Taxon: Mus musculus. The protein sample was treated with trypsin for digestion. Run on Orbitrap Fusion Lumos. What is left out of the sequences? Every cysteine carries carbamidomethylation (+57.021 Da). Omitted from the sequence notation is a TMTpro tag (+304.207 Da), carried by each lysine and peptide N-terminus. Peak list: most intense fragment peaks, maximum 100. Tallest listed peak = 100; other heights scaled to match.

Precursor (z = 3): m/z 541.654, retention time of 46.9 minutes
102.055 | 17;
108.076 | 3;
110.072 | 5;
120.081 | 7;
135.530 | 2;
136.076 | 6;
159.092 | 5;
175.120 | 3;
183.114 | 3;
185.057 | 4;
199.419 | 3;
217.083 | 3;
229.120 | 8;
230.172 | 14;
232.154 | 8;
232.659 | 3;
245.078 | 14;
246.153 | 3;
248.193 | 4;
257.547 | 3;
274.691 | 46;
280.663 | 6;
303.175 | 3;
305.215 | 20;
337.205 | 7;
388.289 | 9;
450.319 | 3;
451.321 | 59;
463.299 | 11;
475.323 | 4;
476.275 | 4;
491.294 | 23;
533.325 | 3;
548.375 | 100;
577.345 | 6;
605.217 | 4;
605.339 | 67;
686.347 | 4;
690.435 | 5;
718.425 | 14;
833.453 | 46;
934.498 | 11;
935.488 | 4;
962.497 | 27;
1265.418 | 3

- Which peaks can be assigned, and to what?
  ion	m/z
y1 +K	451.321
y2 +P	548.375
y2++	274.691
b1 +W	491.294
b2 +N	605.339
b3 +L	718.425
b4 +D	833.453
b5 +E	962.497
a1	463.299
a2	577.345
a3	690.435
a5	934.498
internal DE-CO	217.083
internal LD	229.120
internal DE	245.078
immonium E	102.055
immonium W	159.092
intact tag	305.215

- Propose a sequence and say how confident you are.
  WNLDELPK, firm, 99%

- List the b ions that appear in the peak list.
  b1, b2, b3, b4 and b5.

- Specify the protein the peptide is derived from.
  Probable ATP-dependent RNA helicase DDX5 (Ddx5, Q61656), residues 46 to 53; it is shared, with other genes numbering 1.

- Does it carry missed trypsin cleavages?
  None present.